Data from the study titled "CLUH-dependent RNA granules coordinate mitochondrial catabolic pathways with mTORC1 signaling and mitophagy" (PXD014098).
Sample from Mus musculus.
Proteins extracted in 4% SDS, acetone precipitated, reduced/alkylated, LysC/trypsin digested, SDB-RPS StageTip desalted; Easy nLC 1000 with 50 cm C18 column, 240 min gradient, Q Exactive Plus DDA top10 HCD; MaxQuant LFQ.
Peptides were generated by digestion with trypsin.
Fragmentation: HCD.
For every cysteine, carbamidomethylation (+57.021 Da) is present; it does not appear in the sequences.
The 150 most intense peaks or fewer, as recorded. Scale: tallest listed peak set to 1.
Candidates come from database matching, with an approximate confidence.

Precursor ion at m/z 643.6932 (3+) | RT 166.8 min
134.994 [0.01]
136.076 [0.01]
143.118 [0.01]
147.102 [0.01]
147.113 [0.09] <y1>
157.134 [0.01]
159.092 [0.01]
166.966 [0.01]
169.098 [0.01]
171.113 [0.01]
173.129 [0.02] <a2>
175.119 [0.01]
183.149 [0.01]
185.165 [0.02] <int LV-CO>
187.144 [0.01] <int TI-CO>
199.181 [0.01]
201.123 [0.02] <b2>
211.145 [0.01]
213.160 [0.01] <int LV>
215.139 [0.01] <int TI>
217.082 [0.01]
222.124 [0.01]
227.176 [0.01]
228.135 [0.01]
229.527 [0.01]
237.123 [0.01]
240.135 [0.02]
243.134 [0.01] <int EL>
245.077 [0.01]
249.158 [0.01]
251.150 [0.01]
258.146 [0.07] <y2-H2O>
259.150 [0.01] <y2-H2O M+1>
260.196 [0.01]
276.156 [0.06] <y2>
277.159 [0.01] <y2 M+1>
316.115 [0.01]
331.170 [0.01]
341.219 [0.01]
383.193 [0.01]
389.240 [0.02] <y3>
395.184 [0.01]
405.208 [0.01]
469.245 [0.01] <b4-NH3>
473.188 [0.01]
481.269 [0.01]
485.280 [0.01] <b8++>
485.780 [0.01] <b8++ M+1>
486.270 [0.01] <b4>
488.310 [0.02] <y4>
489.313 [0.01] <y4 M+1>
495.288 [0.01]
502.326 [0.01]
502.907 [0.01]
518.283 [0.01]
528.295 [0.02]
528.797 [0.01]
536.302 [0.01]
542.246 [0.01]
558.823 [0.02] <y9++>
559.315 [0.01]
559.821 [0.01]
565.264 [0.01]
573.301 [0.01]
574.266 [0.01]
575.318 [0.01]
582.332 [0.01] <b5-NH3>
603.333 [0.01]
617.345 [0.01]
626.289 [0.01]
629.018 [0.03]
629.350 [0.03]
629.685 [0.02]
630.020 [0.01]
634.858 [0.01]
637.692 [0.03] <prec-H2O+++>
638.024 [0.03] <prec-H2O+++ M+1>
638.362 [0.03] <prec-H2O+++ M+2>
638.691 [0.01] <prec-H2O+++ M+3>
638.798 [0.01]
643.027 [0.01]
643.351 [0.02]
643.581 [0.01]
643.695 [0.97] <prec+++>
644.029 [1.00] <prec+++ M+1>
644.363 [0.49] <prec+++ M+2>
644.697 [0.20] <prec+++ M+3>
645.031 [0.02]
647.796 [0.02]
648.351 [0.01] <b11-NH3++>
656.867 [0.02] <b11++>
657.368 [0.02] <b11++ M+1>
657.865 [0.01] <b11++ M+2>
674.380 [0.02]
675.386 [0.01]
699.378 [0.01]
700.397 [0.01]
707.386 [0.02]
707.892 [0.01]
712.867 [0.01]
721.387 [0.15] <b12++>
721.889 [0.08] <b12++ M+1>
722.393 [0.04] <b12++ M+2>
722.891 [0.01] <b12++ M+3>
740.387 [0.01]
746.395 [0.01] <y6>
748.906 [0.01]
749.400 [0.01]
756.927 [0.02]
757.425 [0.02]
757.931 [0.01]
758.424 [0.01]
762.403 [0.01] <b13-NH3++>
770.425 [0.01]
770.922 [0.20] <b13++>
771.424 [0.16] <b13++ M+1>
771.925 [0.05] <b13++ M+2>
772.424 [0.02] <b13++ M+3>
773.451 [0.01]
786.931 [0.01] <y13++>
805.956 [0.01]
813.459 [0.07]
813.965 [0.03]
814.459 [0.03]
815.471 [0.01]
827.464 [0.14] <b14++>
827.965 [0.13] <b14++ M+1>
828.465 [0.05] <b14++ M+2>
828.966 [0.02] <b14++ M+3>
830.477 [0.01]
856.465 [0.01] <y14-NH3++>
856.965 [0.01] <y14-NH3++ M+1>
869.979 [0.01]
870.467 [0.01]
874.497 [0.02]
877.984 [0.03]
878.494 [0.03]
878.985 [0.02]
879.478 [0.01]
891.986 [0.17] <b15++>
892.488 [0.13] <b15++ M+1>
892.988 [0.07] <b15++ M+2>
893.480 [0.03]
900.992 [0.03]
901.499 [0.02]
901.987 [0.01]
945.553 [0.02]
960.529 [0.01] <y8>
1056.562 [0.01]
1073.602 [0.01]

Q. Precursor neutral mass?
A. 1928.058 Da, found by subtracting 1.00728 from the m/z and multiplying the difference by 3.

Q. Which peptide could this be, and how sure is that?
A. TVRELVDRTIEEVIEK
Posterior probability: 99%